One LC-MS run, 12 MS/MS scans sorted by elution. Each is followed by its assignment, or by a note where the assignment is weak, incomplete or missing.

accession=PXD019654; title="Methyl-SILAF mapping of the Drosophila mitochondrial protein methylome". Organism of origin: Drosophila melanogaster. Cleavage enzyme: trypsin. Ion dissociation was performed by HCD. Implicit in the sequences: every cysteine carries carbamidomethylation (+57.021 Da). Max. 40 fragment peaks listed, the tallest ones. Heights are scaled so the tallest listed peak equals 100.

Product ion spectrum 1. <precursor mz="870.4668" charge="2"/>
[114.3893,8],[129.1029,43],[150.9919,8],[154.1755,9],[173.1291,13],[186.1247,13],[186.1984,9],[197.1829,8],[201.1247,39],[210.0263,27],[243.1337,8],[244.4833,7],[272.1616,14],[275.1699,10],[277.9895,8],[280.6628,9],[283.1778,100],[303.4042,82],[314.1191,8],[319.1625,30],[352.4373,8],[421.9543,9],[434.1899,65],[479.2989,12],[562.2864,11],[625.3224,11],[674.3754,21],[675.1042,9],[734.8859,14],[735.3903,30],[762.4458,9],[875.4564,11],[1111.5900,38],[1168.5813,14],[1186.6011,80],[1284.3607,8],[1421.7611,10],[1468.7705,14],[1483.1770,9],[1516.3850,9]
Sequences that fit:
  SLAPGKPVDAEIKN[+0.9840]GDK (90%)
Modified residues: deamidation on N14
Matched intensity: 57%
Assigned peaks:
283.18  int PGK
1186.60  y(11)
434.19  y(4)
129.10  y(1)-H2O
201.12  b(2)
319.16  y(3)
1468.77  y(14)
734.89  y(14)++
1168.58  y(11)-H2O
272.16  b(3)
173.13  a(2)
479.30  int PGKPV
562.29  y(5)
625.32  int PVDAEI
875.46  y(8)
1421.76  b(14)

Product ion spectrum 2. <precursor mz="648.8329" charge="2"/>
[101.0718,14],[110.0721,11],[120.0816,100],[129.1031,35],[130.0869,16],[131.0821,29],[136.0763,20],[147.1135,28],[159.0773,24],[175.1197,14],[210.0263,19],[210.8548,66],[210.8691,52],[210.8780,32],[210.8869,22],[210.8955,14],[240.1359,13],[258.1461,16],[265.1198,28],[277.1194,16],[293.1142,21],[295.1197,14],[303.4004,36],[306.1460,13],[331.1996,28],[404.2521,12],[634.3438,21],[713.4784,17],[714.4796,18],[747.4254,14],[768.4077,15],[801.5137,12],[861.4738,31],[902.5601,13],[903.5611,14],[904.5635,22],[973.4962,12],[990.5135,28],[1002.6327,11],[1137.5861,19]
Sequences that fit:
  SAFENLTEKEK picked at isotope +1 (99%)
Modified residues: none
Matched intensity: 42%
Assigned peaks:
120.08  immonium F
129.10  y(1)-H2O
861.47  y(7)
131.08  a(2)
147.11  y(1)
990.51  y(8)
159.08  b(2)
634.34  y(5)
1137.59  y(9)
258.15  y(2)-H2O
130.09  y(1)-NH3
747.43  y(6)
306.15  b(3)
973.50  y(8)-NH3
404.25  y(3)

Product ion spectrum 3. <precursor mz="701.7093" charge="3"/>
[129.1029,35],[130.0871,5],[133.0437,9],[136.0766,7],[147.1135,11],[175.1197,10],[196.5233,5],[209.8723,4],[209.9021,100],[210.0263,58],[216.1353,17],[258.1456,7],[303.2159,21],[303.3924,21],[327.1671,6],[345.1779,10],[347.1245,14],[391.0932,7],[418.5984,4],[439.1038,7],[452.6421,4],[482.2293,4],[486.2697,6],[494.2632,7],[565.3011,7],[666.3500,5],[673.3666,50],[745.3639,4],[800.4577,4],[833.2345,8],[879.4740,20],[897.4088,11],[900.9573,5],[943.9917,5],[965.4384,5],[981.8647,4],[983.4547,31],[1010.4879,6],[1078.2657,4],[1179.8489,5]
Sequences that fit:
  SKEPTQDRPFATNIVDKR picked at isotope +1 (60%)
Assigned peaks:
303.22  y(2)
879.47  y(15)++
216.14  b(2)
175.12  y(1)
345.18  b(3)
327.17  b(3)-H2O
943.99  y(16)++

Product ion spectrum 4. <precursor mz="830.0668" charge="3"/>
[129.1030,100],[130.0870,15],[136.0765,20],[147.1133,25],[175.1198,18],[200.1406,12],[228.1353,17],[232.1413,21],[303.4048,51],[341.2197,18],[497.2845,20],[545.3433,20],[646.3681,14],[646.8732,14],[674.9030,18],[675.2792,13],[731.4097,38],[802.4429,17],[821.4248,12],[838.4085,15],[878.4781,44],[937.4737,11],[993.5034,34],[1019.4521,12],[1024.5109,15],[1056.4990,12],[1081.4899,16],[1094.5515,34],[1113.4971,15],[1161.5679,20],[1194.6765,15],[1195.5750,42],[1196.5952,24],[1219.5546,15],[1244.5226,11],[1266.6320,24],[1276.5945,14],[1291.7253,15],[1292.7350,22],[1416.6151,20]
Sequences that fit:
  EMREESKETTATTDFGEGSLLR picked at isotope +1 (90%)
Modified residues: none
Matched intensity: 27%
Assigned peaks:
878.48  y(8)
731.41  y(7)
1094.55  y(10)
993.50  y(9)
1266.63  y(12)
545.34  y(5)
175.12  y(1)
675.28  b(5)
1019.45  b(8)

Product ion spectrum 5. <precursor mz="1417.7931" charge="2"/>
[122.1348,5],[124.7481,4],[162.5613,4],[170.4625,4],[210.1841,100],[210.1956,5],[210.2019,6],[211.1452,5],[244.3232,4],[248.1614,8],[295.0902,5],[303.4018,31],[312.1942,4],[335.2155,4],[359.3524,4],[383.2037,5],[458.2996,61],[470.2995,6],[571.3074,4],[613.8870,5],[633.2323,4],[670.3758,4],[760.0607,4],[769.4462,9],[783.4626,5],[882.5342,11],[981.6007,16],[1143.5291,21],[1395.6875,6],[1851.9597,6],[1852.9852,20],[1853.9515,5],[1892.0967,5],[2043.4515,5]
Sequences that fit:
  VIKELEAVVPEHCVIATNTSAIPITK picked at isotope +2 (60%)
Assigned peaks:
458.30  y(4)
981.60  b(9)
882.53  b(8)
248.16  y(2)
1851.96  y(17)
470.30  b(4)
783.46  b(7)
312.19  int PIT

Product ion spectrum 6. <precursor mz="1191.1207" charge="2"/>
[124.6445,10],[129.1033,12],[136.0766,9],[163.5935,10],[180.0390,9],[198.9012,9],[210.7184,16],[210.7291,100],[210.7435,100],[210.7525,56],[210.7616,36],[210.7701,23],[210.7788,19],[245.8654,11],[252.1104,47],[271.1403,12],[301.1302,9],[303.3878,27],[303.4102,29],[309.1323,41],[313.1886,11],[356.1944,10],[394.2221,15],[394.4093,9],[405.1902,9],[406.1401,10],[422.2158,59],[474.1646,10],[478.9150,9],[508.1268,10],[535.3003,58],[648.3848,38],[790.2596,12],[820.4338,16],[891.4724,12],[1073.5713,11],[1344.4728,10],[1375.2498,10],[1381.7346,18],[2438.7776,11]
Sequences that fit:
  NHGIILGDANKENTLNQLAGAAF (90%)
Modified residues: none
Matched intensity: 35%
Assigned peaks:
422.22  b(4)
535.30  b(5)
252.11  b(2)
309.13  b(3)
648.38  b(6)
820.43  b(8)
394.22  a(4)
891.47  b(9)
271.14  int AGAA
313.19  int QLA
356.19  int LNQ
405.19  b(4)-NH3

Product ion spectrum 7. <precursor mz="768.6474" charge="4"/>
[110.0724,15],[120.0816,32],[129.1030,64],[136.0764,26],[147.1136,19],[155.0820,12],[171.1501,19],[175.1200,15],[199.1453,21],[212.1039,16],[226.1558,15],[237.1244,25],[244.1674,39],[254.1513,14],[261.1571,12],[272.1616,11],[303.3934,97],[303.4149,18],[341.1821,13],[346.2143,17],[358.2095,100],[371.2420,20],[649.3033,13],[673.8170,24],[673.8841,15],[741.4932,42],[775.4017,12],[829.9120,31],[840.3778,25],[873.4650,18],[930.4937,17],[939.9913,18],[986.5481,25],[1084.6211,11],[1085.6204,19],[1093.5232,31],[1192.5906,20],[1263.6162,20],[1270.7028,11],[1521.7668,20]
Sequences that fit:
  TPMELHMPGVVPEESQQAHFQLLIPNK picked at isotope +1 (60%)
Assigned peaks:
358.21  y(3)
129.10  y(1)-H2O
120.08  immonium F
1093.52  b(10)
840.38  b(7)
1192.59  b(11)
147.11  y(1)
939.99  y(16)++
110.07  immonium H
254.15  int PGV
341.18  y(3)-NH3
261.16  y(2)

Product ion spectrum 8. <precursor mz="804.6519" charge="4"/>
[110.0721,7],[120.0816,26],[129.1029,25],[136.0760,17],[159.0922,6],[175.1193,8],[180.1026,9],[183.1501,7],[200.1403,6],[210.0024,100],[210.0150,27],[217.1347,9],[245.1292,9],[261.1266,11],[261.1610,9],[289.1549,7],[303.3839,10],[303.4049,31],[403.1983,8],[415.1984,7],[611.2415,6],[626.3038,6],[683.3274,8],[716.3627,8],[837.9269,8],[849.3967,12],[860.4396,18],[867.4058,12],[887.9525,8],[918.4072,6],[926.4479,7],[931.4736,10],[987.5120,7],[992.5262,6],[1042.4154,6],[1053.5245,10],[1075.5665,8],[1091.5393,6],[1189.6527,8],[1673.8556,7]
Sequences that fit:
  IM[+15.9949]FAFGPSLEPFSTPECVISKPPKEMMK picked at isotope +1 (90%)
Modified residues: oxidation on M2
Matched intensity: 33%
Assigned peaks:
120.08  immonium F
129.10  y(1)-H2O
860.44  y(7)
867.41  b(8)
849.40  b(8)-H2O
261.13  b(2)
1053.52  y(18)++
931.47  y(16)++
683.33  b(6)
887.95  y(15)++
1075.57  y(9)
1673.86  y(14)
626.30  b(5)
1091.54  b(10)-H2O

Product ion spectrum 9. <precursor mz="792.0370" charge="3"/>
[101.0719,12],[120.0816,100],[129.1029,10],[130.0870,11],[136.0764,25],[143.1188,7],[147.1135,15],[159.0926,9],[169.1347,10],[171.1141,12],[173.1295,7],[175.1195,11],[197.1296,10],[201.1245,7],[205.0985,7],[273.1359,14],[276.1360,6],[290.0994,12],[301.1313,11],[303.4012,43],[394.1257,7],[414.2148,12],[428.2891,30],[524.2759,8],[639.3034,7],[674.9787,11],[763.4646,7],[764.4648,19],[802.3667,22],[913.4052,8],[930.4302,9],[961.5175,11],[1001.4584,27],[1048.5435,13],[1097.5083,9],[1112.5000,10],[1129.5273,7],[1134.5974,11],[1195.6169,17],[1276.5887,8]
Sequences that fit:
  YSFGGPVAGNFFQAQYDDYVK picked at isotope +1 (90%)
Modified residues: none
Matched intensity: 59%
Assigned peaks:
120.08  immonium F
1001.46  y(8)
136.08  immonium Y
802.37  y(6)
147.11  y(1)
101.07  immonium Q
171.11  int VA
130.09  y(1)-NH3
169.13  int PV-CO
129.10  y(1)-H2O
1112.50  y(9)-NH3
197.13  int PV
1097.51  b(11)
930.43  y(7)
524.28  y(4)
1276.59  y(10)
913.41  y(7)-NH3
639.30  y(5)
205.10  int FG
394.13  int YDD
143.12  int VA-CO
1129.53  y(9)
276.14  int FQ

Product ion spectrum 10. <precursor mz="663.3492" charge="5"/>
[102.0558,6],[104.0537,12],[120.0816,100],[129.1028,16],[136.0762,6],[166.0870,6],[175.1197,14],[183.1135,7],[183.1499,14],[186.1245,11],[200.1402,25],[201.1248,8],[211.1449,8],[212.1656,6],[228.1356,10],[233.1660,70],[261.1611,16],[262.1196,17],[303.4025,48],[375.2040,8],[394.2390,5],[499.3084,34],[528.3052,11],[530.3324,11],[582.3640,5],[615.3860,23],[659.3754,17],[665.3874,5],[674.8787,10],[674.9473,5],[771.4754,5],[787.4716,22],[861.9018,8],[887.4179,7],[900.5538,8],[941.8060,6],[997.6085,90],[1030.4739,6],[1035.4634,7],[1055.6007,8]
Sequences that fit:
  LFNISGHVNRPCTVEEEMSIPLKELIER picked at isotope +2 (85%)
Modified residues: only the fixed ones
Matched intensity: 72%
Assigned peaks:
120.08  immonium F
997.61  y(8)
233.17  a(2)
499.31  y(8)++
200.14  int NI-CO
787.47  y(6)
262.12  int FN
659.38  y(5)
261.16  b(2)
175.12  y(1)
183.15  int IP-CO
104.05  immonium M
530.33  y(4)
228.14  int NI
900.55  y(7)
375.20  b(3)
201.12  int IS
211.14  int IP
183.11  int IS-H2O
102.06  immonium E
941.81  y(24)+++
394.24  y(6)++

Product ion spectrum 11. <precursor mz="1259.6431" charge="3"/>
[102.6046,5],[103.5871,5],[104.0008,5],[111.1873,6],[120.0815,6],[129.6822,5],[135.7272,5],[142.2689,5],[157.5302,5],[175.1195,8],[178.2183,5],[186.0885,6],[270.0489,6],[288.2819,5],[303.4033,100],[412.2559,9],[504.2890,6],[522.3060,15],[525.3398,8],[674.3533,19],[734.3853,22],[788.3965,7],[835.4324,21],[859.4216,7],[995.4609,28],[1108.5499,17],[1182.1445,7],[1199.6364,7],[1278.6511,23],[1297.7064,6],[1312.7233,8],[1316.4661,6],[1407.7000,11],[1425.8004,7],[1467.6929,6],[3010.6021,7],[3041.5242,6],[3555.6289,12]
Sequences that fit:
  LLANIADTSKDGLISFSEFQAFEGLLCTPDALYR picked at isotope +1 (90%)
Modified residues: only the fixed ones
Matched intensity: 44%
Assigned peaks:
995.46  y(8)
1278.65  y(11)
734.39  y(6)
835.43  y(7)
1108.55  y(9)
522.31  y(4)
1407.70  y(12)
412.26  b(4)
525.34  b(5)
1312.72  b(13)
175.12  y(1)
1199.64  b(12)
1425.80  b(14)
120.08  immonium F
186.09  int AN

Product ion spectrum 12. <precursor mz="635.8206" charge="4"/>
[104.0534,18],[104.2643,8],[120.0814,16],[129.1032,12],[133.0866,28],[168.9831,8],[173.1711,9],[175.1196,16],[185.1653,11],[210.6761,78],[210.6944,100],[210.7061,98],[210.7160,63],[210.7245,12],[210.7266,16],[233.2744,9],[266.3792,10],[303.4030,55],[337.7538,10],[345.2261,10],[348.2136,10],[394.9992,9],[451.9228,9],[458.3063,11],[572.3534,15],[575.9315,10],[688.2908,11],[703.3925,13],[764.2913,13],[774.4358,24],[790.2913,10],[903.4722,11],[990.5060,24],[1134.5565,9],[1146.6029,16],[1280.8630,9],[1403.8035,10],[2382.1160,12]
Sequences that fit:
  LCNNMMLAISMIGVSEAMNLAVR picked at isotope +2 (90%)
Modified residues: only the fixed ones
Matched intensity: 21%
Assigned peaks:
774.44  y(7)
990.51  y(9)
104.05  immonium M
175.12  y(1)
1146.60  y(11)
572.35  y(5)
703.39  y(6)
764.29  b(6)
458.31  y(4)
903.47  y(8)
345.23  y(3)